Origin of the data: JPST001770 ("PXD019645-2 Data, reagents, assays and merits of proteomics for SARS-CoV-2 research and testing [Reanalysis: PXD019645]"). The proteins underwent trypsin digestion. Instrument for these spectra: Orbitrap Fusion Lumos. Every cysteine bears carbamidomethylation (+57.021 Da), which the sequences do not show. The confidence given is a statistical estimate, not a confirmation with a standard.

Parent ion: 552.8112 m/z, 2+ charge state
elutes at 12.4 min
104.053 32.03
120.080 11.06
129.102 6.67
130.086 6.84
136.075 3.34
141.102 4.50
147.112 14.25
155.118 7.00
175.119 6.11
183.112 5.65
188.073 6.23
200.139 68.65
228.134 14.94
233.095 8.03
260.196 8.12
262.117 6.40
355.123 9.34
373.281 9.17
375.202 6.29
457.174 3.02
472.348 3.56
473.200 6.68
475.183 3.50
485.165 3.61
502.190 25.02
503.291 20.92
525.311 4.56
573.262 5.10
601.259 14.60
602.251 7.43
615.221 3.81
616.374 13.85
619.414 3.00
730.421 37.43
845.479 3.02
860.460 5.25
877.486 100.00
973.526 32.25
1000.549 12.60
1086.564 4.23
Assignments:
y1	175.119
y4	503.291
y5	616.374
y6	730.421
y7	877.486
b2	228.134
b3	375.202
y7-NH3	860.460
a2	200.139
int(FN)	262.117
F immonium	120.080
Peptide: NIFNISLQR (98%)
PTMs: none
Elemental formula: C49H81N15O14
Monoisotopic mass: 1103.6087 Da
Precursor error: -0.8 ppm
Matched intensity: 53%
Backbone bonds with an ion: 5 of 8
Neutral mass: 1103.608 Da
Order not shown by the fragments: N1-I2, S6-Q8